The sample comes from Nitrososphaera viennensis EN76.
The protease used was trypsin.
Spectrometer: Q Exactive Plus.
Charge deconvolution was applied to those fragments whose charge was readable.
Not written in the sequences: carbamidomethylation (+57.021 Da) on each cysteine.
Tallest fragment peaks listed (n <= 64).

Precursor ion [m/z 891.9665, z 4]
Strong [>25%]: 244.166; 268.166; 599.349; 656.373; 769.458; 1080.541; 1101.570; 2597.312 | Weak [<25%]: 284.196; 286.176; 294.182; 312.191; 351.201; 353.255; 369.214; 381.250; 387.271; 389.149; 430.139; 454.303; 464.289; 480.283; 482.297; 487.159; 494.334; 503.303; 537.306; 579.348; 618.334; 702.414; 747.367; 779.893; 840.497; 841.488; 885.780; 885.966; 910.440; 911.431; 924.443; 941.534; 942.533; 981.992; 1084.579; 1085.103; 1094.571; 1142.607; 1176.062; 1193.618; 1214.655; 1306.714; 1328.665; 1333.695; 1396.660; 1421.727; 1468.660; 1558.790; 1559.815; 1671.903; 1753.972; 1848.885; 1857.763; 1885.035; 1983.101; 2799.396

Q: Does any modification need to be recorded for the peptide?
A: No, none to report.

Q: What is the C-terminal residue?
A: K, lysine.

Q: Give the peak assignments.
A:
| m/z | ion |
|---|---|
| 244.166 | y2 +PK |
| 503.303 | y4 +MK |
| 618.334 | y5 +D |
| 747.367 | y6 +E |
| 910.440 | y7 +Y |
| 1080.541 | y9 +GI |
| 1193.618 | y10 +L |
| 1306.714 | y11 +L |
| 1421.727 | y12 +D |
| 1558.790 | y13 +H |
| 779.893 | y13^2 |
| 1671.903 | y14 +L |
| 885.966 | y15^2 +V |
| 942.533 | y16^2 +L |
| 1983.101 | y17 +V |
| 1084.579 | y19^2 +GQ |
| 2597.312 | y23 |
| 286.176 | b3 +VSV |
| 268.166 | b3-H2O |
| 579.348 | b6-H2O |
| 284.196 | int IGI |
| 294.182 | int PTI-H2O |
| 312.191 | int PTI |
| 369.214 | int PTIG |
| 430.139 | int PGCD |
| 482.297 | int PTIGI |
| 487.159 | int PGCDG |

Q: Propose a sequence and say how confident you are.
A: {"VSVPTIGIGSGPGCDGQVLVLHDLLGIYEDMKPK": "99%"}